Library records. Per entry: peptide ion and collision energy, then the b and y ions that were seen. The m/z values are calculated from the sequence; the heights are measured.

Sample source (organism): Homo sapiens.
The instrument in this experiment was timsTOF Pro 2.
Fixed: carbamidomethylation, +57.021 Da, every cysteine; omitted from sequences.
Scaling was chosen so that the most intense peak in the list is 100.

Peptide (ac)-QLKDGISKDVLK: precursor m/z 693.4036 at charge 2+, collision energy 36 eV
412.2554  57 b3+,
584.3038  85 b5+,
602.3872  85 y5+,
689.4192  49 y6+,
802.5033  100 y7+,
859.5247  31 y8+,
912.5149  37 b8+,
974.5517  77 y9+,
1102.6466  46 y10+

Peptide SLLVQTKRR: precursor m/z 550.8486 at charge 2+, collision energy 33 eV
314.2074  21 b3+,
413.2758  100 b4+,
459.3150  55 y3+,
560.3627  94 y4+,
642.3821  82 b6+,
688.4213  42 y5+,
770.4771  57 b7+,
787.4897  61 y6+,
900.5738  31 y7+,
926.5782  35 b8+

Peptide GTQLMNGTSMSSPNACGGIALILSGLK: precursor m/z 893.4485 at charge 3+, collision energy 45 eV
287.1350  72 b3+,
400.2191  57 b4+,
404.2504  41 y4+,
517.3344  79 y5+,
531.2595  64 b5+,
601.3523  55 y12++,
630.4185  87 y6+,
742.4187  61 y15++,
743.5026  77 y7+,
785.9347  57 y16++,
814.5397  100 y8+,
894.9709  53 y18++,
927.6237  68 y9+,
938.4870  86 y19++,
984.6452  45 y10+,
1041.6666  49 y11+,
1201.6973  34 y12+,
1272.7344  52 y13+,
1386.7773  71 y14+,
1477.6410  51 b15+

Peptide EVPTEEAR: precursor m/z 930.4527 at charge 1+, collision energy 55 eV
375.1987  27 y3+,
427.2187  77 b4+,
504.2412  38 y4+,
556.2613  32 b5+,
605.2889  31 y5+,
685.3039  41 b6+,
702.3417  31 y6+,
801.4101  100 y7+

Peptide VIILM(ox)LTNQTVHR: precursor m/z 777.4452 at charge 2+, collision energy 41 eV
312.1779  37 y2+,
411.2463  67 y3+,
439.3279  59 b4+,
512.2939  45 y4+,
586.3633  59 b5+,
754.3954  30 y6+,
855.4431  41 y7+,
968.5272  44 y8+,
1042.5966  56 b9+,
1115.5626  100 y9+,
1228.6467  35 y10+,
1379.7715  22 b12+

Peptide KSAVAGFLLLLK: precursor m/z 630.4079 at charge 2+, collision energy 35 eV
373.2809  51 y3+,
386.2398  98 b4+,
457.2769  77 b5+,
514.2984  64 b6+,
599.4490  81 y5+,
661.3668  61 b7+,
746.5175  64 y6+,
774.4509  71 b8+,
803.5389  100 y7+,
874.5760  66 y8+,
887.5349  25 b9+,
973.6445  24 y9+,
1000.6190  50 b10+,
1044.6816  75 y10+,
1113.7030  34 b11+,
1131.7136  24 y11+

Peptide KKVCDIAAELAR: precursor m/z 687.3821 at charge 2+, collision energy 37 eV
356.2656  33 b3+,
559.3198  46 y5+,
630.3569  42 y6+,
631.3232  50 b5+,
743.4410  100 y7+,
744.4073  52 b6+,
815.4444  15 b7+,
858.4680  17 y8+,
1018.4986  52 y9+,
1245.6620  99 y11+

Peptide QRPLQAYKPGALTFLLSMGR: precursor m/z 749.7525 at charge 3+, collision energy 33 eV
676.3810  40 y6+,
694.3995  55 b6+,
857.4628  47 b7+,
899.5223  58 b16++,
985.5578  23 b8+,
1037.5812  56 y9+,
1108.6183  100 y10+

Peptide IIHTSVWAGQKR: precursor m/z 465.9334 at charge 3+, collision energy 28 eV
303.2139  24 y2+,
364.2343  32 b3+,
419.2345  58 b7++,
431.2725  55 y3+,
465.2820  47 b4+,
466.2591  30 y8++,
488.2939  90 y4+,
552.3140  27 b5+,
559.3311  100 y5+,
651.3824  29 b6+,
745.4104  30 y6+,
837.4617  27 b7+,
844.4788  31 y7+,
908.4988  25 b8+,
965.5203  29 b9+

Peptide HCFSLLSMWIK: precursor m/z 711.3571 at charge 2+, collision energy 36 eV
298.0968  100 b2+,
532.1973  90 b4+,
577.3167  31 y4+,
645.2814  59 b5+,
664.3487  56 y5+,
758.3654  45 b6+,
890.5168  56 y7+,
976.4379  98 b8+,
1124.6173  24 y9+,
1162.5172  25 b9+,
1284.6479  14 y10+